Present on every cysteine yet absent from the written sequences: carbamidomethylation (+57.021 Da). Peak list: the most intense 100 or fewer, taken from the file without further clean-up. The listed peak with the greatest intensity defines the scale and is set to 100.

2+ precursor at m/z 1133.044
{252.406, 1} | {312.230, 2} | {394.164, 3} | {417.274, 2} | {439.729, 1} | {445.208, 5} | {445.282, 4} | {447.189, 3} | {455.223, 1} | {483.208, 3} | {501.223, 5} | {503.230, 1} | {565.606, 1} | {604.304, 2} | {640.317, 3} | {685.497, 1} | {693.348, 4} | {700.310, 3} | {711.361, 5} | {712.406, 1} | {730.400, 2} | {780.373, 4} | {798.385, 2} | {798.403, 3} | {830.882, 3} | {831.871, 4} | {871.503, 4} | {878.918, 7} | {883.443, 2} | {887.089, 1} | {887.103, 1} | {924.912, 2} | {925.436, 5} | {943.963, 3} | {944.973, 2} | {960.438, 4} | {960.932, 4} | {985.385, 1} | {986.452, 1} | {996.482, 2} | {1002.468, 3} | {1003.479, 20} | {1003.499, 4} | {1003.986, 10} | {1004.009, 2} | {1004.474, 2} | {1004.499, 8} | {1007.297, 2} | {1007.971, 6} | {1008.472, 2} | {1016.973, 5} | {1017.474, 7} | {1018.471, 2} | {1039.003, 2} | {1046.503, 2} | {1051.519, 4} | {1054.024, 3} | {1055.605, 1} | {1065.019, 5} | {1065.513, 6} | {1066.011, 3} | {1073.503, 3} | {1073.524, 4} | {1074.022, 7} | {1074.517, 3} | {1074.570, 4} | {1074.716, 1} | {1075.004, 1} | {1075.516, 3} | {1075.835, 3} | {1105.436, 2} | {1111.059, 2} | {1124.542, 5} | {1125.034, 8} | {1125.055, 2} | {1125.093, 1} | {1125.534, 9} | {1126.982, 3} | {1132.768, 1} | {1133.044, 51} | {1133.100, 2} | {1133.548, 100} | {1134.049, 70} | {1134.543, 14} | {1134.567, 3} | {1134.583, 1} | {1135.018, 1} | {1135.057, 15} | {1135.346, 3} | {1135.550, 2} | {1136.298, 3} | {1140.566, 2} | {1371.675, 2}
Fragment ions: 417.274 y4, 1140.566 y9, 1003.499 y18²⁺, 1054.024 y19²⁺ +T, 501.223 b6, 711.361 b8 +PL, 798.403 b9 +S, 996.482 b11 +PT, 924.912 b17²⁺, 960.438 b18²⁺ +A, 1016.973 b19²⁺ +L, 1073.524 b20²⁺ +L, 483.208 b6-H2O, 693.348 b8-H2O, 780.373 b9-H2O, 1007.971 b19-H2O²⁺, 1124.542 precursor-NH3²⁺, 1133.044 precursor²⁺, 960.932 b18²⁺+i, 1004.009 y18²⁺+i, 1008.472 b19-H2O²⁺+i, 1017.474 b19²⁺+i, 1074.022 b20²⁺+i, 1074.517 b20²⁺+2i, 1125.034 precursor-NH3²⁺+i, 1125.534 precursor-NH3²⁺+2i, 1133.548 precursor²⁺+i, 1134.049 precursor²⁺+2i, 1134.543 precursor²⁺+3i
Peptide candidates:
1. ASTPGSPLSPTEYEHFFALLT (0.99)
PTMs: none
Formula: C105H153N23O33
Monoisotopic mass: 2264.1001 Da
Intensity explained: 63%
Bonds covered: 11 of 20
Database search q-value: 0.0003
Order taken from the database: A1-S2, P4-S6, P7-L8, P10-T11, Y13-F17

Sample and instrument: Cleaved with trypsin. The instrument was timsTOF Pro.